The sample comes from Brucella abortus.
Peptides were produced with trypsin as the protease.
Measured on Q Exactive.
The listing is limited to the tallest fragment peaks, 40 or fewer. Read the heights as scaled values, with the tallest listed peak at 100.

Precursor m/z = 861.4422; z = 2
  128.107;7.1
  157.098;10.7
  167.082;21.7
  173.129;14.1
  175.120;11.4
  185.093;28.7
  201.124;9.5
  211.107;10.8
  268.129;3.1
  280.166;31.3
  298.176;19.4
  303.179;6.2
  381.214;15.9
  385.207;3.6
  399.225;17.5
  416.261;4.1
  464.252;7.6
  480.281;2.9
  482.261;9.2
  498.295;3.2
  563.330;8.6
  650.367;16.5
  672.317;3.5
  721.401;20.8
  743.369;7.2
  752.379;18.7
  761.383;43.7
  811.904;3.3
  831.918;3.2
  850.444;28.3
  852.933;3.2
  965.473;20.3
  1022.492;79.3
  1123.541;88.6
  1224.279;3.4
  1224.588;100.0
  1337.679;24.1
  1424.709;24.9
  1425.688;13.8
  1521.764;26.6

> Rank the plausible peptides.
VTPSLTTGDEASFLQR
Confidence: 99%

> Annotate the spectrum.
* 1224.59 = y11
* 1123.54 = y10
* 1022.49 = y9
* 761.38 = y14 2+
* 280.17 = b3-H2O
* 185.09 = int(PS)
* 850.44 = y7
* 1521.76 = y14
* 1424.71 = y13
* 1337.68 = y12
* 167.08 = int(PS-H2O)
* 721.40 = y6
* 965.47 = y8
* 298.18 = b3
* 752.38 = y14-H2O 2+
* 399.23 = int(TPSL)
* 650.37 = y5
* 173.13 = a2
* 175.12 = y1
* 157.10 = int(PS-CO)
* 201.12 = b2
* 563.33 = y4
* 303.18 = y2
* 416.26 = y3
* 385.21 = b4
* 811.90 = y15 2+
* 852.93 = precursor-NH3 2+
* 498.30 = b5
* 480.28 = b5-H2O

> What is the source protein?
Cyclic beta 1-2 glucan synthetase (BruAb1_0108, Q57FR0), residues 679 to 694.

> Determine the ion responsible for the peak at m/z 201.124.
The signal at m/z 201.124 corresponds to b2, namely the first 2 residues (VT), charge 1+.

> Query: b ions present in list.
b2, b3, b4 and b5.

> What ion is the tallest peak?
You are looking at y11 at m/z 1224.588, which corresponds to the last 11 residues (TTGDEASFLQR), charge 1+.